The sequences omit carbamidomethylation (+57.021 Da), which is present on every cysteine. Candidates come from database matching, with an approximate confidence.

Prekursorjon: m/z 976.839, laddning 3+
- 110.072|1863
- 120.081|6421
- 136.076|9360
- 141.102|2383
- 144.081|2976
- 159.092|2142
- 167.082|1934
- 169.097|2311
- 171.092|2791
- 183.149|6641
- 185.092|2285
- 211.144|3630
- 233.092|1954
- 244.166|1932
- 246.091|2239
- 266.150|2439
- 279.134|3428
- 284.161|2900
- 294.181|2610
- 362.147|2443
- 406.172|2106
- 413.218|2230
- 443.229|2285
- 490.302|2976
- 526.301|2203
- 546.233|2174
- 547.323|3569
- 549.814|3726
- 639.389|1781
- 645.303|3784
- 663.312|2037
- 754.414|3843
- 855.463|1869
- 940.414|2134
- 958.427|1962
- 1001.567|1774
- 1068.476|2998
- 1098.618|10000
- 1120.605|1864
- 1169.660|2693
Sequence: QLHEESSFVSNPAPSVVVQ(+0.98)TMLGPVFK
Confidence in the match: 0.30
Runners-up: QLHEESSFVSNPAPSVVVQTMLGPVFK picked at isotope +1 (0.25); something unlisted (0.45)
Deamidation and a 13C precursor both add about 1 Da.
Precursor neutral mass: 2927.495 Da
Annotation (top candidate): 120.081 [immonium F] | 547.323 [y5] | 490.302 [y4] | 294.181 [y2] | 940.414 [b8-H2O] | 958.427 [b8] | 1120.605 [y10] | 110.072 [immonium H]

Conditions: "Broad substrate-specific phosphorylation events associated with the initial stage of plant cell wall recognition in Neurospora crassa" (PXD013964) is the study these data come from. The specimen is from Neurospora crassa. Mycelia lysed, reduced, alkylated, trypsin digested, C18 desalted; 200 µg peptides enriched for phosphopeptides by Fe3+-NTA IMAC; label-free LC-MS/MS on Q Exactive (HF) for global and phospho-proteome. Sample details: strain: FGSC 2489; genotype: wild type; medium: Vogel's salts, pre-grown on 2% sucrose; treatment: glucomannodextrins; dose: 2 mM; time: 2 minute. The enzyme used for digestion was trypsin.